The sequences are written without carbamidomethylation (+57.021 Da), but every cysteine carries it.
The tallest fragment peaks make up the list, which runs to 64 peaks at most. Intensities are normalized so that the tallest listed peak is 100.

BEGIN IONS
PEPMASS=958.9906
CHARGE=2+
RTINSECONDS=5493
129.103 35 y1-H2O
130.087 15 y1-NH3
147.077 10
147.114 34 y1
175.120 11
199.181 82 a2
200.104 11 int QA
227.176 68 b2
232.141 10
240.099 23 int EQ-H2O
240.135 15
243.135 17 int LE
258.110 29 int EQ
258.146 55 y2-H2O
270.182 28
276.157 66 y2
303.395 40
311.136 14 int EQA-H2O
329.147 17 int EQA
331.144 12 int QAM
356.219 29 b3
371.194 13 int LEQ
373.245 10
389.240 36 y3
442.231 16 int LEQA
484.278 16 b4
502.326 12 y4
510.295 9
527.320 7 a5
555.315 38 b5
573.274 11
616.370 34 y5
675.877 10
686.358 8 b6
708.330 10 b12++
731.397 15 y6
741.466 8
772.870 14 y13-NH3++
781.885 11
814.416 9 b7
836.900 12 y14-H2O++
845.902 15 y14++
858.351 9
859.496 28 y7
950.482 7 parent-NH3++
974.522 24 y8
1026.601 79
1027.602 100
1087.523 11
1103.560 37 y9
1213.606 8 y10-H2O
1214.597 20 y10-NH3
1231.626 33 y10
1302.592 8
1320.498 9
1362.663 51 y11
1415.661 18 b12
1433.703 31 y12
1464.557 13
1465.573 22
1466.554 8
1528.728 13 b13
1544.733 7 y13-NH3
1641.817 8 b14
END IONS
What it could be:
1) LLEQAMQEDKDNLIEK - 99%
Modified residues: none | Calculated mass: 1915.9561 Da | Precursor mass error: +5.5 ppm | Explained intensity: 71% | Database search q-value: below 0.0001 | Protein match: Sterol carrier protein 2 (ScpX, Q9VJ43) | Position in protein: 430-445 | Species: Drosophila melanogaster | Order not shown by the fragments: none

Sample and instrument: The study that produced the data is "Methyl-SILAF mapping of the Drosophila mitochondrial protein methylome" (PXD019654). The sample analysed here came from Drosophila melanogaster. Protease used: trypsin. MS2 fragmentation method: HCD.